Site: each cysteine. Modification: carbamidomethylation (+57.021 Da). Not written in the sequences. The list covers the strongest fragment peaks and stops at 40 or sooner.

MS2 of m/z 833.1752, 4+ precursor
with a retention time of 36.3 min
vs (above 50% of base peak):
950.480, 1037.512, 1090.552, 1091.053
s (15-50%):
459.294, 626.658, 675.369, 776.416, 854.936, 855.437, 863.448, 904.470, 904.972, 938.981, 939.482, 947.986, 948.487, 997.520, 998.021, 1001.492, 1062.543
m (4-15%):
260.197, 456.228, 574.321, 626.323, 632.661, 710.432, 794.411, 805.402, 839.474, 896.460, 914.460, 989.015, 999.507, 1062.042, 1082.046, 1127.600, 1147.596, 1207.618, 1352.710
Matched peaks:
1091.053  b19²⁺+i
1037.512  y10
950.480  y9
1090.552  b19²⁺
939.482  b16-H2O²⁺+i
863.448  y8
948.487  b16²⁺+i
904.972  b15²⁺+i
776.416  y7
998.021  b17²⁺+i
938.981  b16-H2O²⁺
1062.543  b18²⁺+i
675.369  y6
904.470  b15²⁺
947.986  b16²⁺
855.437  b14²⁺+i
997.520  b17²⁺
854.936  b14²⁺
459.294  y4
1062.042  b18²⁺
1082.046  b19-NH3²⁺
989.015  b17-NH3²⁺
710.432  b6
1207.618  y12
574.321  y5
839.474  b7
999.507  b8
1127.600  b9
260.197  y2
805.402  b13²⁺
456.228  int. PCVV
1352.710  b11
Peptide: QNLRVVECKPQPCVVSVEGLSSSTTDAQLK
Confidence: 99%
Mods: only the fixed ones
Elemental formula: C139H237N41O49S2
Theoretical neutral mass: 3328.6755 Da
Error: -1.1 ppm
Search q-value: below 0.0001
From protein: RNA-binding protein 33 (RBM33, Q96EV2)
Protein's organism: Homo sapiens
Residues whose order the peaks leave open: Q1-V6, P10-Q11, P12-C13, A27-Q28, L29-K30

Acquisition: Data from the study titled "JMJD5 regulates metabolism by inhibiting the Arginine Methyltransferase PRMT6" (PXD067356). Organisms in this study: Homo sapiens and Mus musculus. Experimental condition: genotype: JMJD5 wild type. Digest: trypsin. Fragmentation was carried out by HCD, with Orbitrap Fusion Lumos as the instrument.